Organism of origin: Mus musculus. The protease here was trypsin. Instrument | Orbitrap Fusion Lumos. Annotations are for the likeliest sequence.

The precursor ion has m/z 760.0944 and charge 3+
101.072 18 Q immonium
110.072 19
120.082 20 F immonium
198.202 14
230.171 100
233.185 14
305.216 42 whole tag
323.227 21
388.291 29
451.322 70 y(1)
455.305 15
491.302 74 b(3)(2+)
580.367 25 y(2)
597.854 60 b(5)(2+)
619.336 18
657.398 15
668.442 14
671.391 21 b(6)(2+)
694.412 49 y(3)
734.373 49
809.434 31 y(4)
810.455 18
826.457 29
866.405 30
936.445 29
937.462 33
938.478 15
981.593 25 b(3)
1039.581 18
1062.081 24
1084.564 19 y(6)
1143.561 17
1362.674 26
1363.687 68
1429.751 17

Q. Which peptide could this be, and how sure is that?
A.
#1 [TMTpro]-K[TMTpro]EDVNFQDNEK[TMTpro] (prob. 99%)

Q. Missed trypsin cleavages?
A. 1 in total, after K1.